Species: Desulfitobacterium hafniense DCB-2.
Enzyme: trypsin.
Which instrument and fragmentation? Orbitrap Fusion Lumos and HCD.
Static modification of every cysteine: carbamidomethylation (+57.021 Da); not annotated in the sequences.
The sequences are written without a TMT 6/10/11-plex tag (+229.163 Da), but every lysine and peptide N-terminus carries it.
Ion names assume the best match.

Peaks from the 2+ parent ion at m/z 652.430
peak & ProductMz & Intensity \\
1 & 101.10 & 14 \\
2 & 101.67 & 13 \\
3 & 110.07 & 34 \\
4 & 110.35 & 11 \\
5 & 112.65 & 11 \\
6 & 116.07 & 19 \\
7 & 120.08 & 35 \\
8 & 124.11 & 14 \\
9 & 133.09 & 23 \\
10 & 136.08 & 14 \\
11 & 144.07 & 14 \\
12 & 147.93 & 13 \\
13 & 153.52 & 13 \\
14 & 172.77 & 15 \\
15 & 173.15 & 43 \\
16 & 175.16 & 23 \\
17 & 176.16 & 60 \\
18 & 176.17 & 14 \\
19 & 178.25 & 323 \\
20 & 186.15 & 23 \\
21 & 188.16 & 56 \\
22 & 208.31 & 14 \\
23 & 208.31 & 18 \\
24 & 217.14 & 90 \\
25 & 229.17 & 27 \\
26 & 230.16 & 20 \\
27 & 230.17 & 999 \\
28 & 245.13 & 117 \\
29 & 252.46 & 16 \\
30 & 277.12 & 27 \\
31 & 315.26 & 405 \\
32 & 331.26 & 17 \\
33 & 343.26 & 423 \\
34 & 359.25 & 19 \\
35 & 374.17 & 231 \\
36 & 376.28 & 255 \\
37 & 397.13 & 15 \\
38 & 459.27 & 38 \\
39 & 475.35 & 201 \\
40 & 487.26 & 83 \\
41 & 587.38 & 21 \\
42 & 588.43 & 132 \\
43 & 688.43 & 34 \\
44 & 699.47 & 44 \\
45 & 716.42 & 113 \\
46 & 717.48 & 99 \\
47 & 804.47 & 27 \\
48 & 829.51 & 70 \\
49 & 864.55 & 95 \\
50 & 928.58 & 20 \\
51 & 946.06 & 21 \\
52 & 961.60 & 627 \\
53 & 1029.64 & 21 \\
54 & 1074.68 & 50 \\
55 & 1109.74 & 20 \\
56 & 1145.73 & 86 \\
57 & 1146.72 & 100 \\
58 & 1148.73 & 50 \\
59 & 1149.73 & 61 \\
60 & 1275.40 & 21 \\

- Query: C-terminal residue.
  Lysine (K)

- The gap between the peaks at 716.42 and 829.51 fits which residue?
  The spacing comes out at 113.09. That corresponds to leucine or isoleucine (L/I), residue mass 113.08.

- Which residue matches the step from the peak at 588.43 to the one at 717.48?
  The gap amounts to 129.05; the matching residue is glutamate (E) at residue mass 129.04.

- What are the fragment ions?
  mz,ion
376.28,y1
475.35,y2
588.43,y3
717.48,y4
864.55,y5
961.60,y6
343.26,b1
587.38,b3
716.42,b4
829.51,b5
928.58,b6
359.25,y1-NH3
699.47,y4-H2O
315.26,a1
688.43,a4
217.14,internal-PF-CO
245.13,internal-PF
277.12,internal-FE
374.17,internal-PFE
487.26,internal-PFEI
120.08,immonium F
230.17,tag ion

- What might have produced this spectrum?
  LPFEIVK, probability 0.99

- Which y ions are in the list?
  y1, y2, y3, y4, y5 and y6.